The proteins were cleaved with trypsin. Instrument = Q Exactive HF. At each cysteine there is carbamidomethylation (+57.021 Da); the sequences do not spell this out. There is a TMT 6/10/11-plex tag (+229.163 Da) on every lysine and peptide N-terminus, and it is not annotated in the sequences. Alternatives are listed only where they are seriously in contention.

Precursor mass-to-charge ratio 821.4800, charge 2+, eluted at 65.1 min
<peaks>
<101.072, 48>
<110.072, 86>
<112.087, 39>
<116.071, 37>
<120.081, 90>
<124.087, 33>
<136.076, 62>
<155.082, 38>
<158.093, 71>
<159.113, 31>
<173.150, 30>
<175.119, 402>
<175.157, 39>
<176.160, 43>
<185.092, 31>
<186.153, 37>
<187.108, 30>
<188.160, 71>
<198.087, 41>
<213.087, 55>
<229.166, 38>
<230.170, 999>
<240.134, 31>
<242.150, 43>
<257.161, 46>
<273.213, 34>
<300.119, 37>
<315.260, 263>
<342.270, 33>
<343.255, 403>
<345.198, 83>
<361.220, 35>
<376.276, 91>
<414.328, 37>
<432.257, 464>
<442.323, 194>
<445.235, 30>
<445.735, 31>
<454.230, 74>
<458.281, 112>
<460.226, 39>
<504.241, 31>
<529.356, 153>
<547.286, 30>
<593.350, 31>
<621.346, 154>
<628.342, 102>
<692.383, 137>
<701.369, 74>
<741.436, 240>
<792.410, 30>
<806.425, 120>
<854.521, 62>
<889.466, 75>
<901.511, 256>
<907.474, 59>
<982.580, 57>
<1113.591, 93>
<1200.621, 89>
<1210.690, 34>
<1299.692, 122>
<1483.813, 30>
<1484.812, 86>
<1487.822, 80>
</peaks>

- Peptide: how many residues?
  13 residues long.

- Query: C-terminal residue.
  That is arginine (R).

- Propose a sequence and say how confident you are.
  IVSPDLQLDASVR 90%

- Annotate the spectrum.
  101.07: Imm-Q, 112.09: Imm-R-NH3, 158.09: y1-NH3+, 159.11: internal-VS-CO, 175.12: y1+, 185.09: internal-SP, 187.11: internal-VS, 213.09: internal-PD, 230.17: tag ion, 242.15: internal-LQ, 257.16: y2-NH3+, 300.12: internal-SPD, 315.26: a1+, 343.26: b1+, 361.22: y3+, 414.33: a2+, 432.26: y4+, 442.32: b2+, 454.23: internal-PDLQ, 529.36: b3+, 547.29: y5+, 741.44: b5+, 854.52: b6+, 901.51: y8+, 982.58: b7+, 1113.59: y10+, 1200.62: y11+, 1210.69: b9+, 1299.69: y12+
Apparently also in the isolation window: DLYANTVLSGGTTM[Oxidation]YPGIADR, 3+, precursor 820.75. Ions: 458.28: b2+, 621.35: b3+, 628.34: y6+, 692.38: b4+, 806.43: b5+, 907.47: b6+